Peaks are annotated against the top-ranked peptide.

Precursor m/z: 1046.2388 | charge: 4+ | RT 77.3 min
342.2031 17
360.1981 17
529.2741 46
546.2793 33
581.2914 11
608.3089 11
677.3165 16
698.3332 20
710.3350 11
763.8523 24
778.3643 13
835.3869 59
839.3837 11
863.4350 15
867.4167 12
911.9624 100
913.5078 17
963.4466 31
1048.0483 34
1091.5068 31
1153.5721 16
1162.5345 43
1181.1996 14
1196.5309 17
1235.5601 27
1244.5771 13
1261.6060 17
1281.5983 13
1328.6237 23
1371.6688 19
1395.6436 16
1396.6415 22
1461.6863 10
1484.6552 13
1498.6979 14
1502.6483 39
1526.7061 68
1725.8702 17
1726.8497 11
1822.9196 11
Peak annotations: y3 (360.1981), y4 (546.2793), y5 (677.3165), y6 (778.3643), y7 (835.3869), y8 (963.4466), y9 (1091.5068), y10 (1162.5345), y11 (1261.6060), y13 (1461.6863), y25++ (1328.6237), b5 (529.2741), b9 (867.4167), b12 (1153.5721), b13 (1281.5983), b14 (1395.6436), b14++ (698.3332), b15 (1526.7061), b15++ (763.8523), b28++ (1396.6415), y11-NH3 (1244.5771), b6-H2O (608.3089), a15 (1498.6979)
Suggested sequence: DRVSAPPGSSAQQNMPPQMMGGPIQASAEVAQQGTMWQGR - highly likely, 90%
Modifications: none; Chemical formula: C173H277N55O58S4; Monoisotopic mass: 4180.9299 Da; Mass error: -0.9 ppm; Bonds covered: 17 of 39; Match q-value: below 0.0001; Neutral mass: 4180.926 Da; Order not fixed by the main ion series: D1-A5, P6-S9, S10-Q12, P16-S27, Q38-R40

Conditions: Sample: Mus musculus. Recorded for this sample: material: nuclear extract; extract: GFP-trap immunoprecipitate. Enzyme: trypsin. Spectra from Q Exactive HF-X, fragmentation method HCD.